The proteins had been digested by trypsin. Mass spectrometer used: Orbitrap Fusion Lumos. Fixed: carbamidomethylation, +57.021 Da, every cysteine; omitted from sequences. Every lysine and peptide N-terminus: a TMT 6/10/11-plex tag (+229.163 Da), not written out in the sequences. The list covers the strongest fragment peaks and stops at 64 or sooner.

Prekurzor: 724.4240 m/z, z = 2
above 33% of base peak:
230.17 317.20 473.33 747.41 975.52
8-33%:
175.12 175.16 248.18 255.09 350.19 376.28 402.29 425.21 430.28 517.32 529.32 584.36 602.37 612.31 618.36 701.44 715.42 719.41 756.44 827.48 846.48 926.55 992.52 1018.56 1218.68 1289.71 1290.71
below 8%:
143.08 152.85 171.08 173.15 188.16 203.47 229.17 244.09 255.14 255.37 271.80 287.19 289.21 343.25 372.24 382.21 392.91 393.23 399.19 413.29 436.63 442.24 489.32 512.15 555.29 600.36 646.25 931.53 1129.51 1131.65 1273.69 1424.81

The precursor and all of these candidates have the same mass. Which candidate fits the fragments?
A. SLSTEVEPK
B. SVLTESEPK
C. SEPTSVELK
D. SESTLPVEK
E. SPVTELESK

Selected: A, SLSTEVEPK. Per candidate, the matched b and y ions number 14 for A, 7 for B, 3 for C, 5 for D and 3 for E.

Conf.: near certain
Peak identities:
376.28 → y1
473.33 → y2
602.37 → y3
701.44 → y4
931.53 → y6
1018.56 → y7
1131.65 → y8
317.20 → b1
430.28 → b2
517.32 → b3
618.36 → b4
747.41 → b5
846.48 → b6
975.52 → b7
584.36 → y3-H2O
600.36 → b4-H2O
289.21 → a1
402.29 → a2
489.32 → a3
719.41 → a5
715.42 → p-H2O++
230.17 → intact tag